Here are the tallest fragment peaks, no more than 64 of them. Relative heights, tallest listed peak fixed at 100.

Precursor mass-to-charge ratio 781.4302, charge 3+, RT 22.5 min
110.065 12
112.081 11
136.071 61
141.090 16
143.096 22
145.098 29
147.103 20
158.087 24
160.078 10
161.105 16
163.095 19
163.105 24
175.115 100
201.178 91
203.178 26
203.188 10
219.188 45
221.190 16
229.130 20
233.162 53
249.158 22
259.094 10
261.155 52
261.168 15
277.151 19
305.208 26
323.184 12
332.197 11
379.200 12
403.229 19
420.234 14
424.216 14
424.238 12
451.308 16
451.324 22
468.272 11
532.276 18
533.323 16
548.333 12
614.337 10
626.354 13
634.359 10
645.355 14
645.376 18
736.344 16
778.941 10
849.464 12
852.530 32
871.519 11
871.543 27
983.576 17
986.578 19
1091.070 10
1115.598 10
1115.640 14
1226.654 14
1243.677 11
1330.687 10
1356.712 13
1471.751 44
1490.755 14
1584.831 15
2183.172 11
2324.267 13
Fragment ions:
y3	403.229
y4	532.276
y5	645.355
y5^2+	323.184
y7	871.519
y9	1115.598
y10	1243.677
y11	1330.687
b2	852.530
b5^2+	614.337
b6	1356.712
b7	1471.751
b8	1584.831
b9^2+	849.464
y10-NH3	1226.654
ID: [iTRAQ8plex]-K[iTRAQ8plex]DC[Carbamidomethyl]SQEDLLIEIDR (99%)
Modifications: an iTRAQ 8-plex tag on the N-terminus, an iTRAQ 8-plex tag on K1 and carbamidomethylation on C3
Monoisotopic mass: 2341.2409 Da
Mass error: +11.9 ppm
Explained intensity: 18%
Order not fixed by the main ion series: K1-D2, I12-R14

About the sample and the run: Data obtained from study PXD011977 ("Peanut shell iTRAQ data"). Species of origin: Arachis hypogaea. Conditions of this sample: run type: fraction series; material: shell; extract: high-pH reversed-phase peptide fraction; itraq channels: mixed treatment conditions. Proteins were digested with trypsin. For these measurements the instrument was TripleTOF 5600.